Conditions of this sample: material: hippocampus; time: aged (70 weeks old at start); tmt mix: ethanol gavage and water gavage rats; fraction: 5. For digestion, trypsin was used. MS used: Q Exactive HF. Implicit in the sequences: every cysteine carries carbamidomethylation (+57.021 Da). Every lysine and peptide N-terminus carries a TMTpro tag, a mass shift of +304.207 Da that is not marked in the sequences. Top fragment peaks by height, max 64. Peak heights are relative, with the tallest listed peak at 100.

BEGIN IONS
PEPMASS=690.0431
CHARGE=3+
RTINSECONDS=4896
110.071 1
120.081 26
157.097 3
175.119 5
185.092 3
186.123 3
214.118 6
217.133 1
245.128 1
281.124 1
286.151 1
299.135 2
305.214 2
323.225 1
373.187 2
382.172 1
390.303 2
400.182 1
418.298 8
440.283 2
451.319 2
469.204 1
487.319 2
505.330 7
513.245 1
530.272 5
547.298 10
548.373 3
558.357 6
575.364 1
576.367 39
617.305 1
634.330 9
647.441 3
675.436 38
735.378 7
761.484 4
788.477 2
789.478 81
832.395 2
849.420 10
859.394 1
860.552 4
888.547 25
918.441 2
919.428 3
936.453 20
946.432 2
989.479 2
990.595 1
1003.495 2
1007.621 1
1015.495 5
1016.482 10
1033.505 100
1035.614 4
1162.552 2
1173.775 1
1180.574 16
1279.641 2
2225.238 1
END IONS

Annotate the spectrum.
y1 (175.119), y4 (547.298), y5 (634.330), y6 (735.378), y7 (849.420), y8 (936.453), y9 (1033.505), y10 (1180.574), y11 (1279.641), b1 (418.298), b2 (505.330), b3 (576.367), b4 (675.436), b5 (789.478), b6 (888.547), b7 (1035.614), y2-NH3 (286.151), y4-NH3 (530.272), y5-NH3 (617.305), y7-NH3 (832.395), y8-H2O (918.441), y8-NH3 (919.428), y9-H2O (1015.495), y9-NH3 (1016.482), y10-H2O (1162.552), b2-H2O (487.319), b3-H2O (558.357), a1 (390.303), a3 (548.373), a4 (647.441), a5 (761.484), a6 (860.552), a7 (1007.621), internal-PS-CO (157.097), internal-PS (185.092), internal-VN-CO (186.123), internal-VN (214.118), internal-FP-CO (217.133), internal-FP (245.128), internal-PSN-H2O (281.124), internal-PSN (299.135), internal-PFQ (373.187), internal-PSNT (400.182), F immonium (120.081), whole tag (305.214)

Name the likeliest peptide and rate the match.
* ISAVNVFPSNTSPFQR: very high